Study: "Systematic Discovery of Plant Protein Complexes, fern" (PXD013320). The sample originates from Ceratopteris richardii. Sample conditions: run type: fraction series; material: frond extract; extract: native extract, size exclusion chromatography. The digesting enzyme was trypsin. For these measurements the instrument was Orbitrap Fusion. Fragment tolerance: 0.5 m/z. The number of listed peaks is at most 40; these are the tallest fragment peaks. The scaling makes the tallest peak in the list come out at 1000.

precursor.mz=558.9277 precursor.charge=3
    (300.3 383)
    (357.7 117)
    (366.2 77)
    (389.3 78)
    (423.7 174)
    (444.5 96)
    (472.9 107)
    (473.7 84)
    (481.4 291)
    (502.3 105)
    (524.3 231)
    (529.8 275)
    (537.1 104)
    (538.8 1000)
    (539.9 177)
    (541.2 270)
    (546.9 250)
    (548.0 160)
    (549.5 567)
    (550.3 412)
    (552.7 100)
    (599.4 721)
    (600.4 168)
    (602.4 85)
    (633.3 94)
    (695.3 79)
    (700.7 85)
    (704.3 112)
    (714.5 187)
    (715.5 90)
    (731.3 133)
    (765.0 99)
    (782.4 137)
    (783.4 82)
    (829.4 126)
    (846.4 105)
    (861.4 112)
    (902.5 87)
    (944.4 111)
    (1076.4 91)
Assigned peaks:
m/z 389.3: y3 +LEK
m/z 502.3: y4 +I
m/z 599.4: y5 +P
m/z 300.3: y5^2
m/z 714.5: y6 +D
m/z 357.7: y6^2
m/z 829.4: y7 +D
m/z 944.4: y8 +D
m/z 472.9: y8^2
m/z 537.1: y9^2 +E
m/z 602.4: b5
m/z 731.3: b6 +E
m/z 366.2: b6^2
m/z 846.4: b7 +D
m/z 423.7: b7^2
m/z 481.4: b8^2 +D
m/z 1076.4: b9 +D
m/z 538.8: b9^2
m/z 700.7: b12^2 +PIL
m/z 765.0: b13^2 +E
m/z 529.8: b9-H2O^2
m/z 600.4: y5 13C
m/z 715.5: y6 13C
Sequence: VYHMAEDDDPILEK (almost certain, 99%)
Modified residues: none
Monoisotopic mass: 1673.7607 Da
Cleavages seen: 9 of 13
Protein match: Nucleosome assembly protein 1 (KP509_32G047400, A0A8T2QUP6)
Residues: 196-209
Organism: Ceratopteris richardii